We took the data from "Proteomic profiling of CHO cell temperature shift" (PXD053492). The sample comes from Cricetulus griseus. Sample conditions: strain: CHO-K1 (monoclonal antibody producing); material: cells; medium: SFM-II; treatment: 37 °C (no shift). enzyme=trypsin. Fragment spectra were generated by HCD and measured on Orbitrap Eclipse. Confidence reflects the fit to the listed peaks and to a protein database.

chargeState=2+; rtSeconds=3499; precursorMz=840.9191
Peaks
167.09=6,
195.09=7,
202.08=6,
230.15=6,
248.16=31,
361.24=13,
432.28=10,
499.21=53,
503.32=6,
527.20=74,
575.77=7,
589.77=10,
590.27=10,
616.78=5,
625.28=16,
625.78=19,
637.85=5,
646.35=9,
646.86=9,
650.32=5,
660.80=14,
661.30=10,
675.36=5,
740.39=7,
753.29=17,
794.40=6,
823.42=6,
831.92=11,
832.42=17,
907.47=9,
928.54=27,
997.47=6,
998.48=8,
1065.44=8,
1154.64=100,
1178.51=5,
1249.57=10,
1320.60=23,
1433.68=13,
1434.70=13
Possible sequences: {"SNMGHPEPASGLAALTK": "firm, 99%"}
PTMs: none | Calculated mass: 1679.8301 Da | Share of listed intensity explained: 87% | Cleavages seen: 9 of 16 | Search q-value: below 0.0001 | Observed mass: 1679.824 Da | Order not fixed by the main ion series: S1-N2, M3-G4, P6-E7, P8-G11, T16-K17
Peak labels:
y2	248.16
y3	361.24
y4	432.28
y5	503.32
y10	928.54
y12	1154.64
y13^2+	646.35
y15^2+	740.39
b2	202.08
b5	527.20
b7	753.29
b11	1065.44
b12	1178.51
b12^2+	589.77
b13	1249.57
b13^2+	625.28
b14	1320.60
b14^2+	660.80
b15	1433.68
y2-H2O	230.15
b13-NH3^2+	616.78
a5	499.21
precursor-H2O^2+	831.92
int(GH-CO)	167.09
int(GH)	195.09
b12^2+ isotope	590.27
b13^2+ isotope	625.78
y13^2+ isotope	646.86
precursor-H2O^2+ isotope	832.42